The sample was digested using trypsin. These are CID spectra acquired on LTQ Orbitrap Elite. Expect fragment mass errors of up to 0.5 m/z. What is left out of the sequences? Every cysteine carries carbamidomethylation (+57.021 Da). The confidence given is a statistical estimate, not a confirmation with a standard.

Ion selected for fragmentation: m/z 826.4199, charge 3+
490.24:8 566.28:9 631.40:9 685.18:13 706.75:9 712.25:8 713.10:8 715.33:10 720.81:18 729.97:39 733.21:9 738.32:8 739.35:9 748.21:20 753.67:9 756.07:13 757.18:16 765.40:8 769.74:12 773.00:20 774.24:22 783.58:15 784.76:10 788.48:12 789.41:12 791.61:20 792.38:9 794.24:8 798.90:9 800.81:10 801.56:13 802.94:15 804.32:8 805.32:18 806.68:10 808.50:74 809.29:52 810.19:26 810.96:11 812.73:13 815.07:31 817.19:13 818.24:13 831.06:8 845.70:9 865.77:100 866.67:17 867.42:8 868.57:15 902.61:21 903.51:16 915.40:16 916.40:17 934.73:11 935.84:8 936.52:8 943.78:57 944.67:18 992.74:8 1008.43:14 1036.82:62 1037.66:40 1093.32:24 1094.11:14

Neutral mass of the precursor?
2476.238 Da, calculated as (m/z − 1.00728) × 3.

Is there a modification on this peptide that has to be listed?
None to report.

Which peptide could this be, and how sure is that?
* EYLGEGVADDVKEAVQNAVETLK (very high, 99%)

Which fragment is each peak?
y(4) 490.24; y(7) 774.24; y(16)^2+ 865.77; y(18)^2+ 943.78; y(20)^2+ 1036.82; b(7) 748.21; b(15)^2+ 788.48; b(14)-H2O^2+ 729.97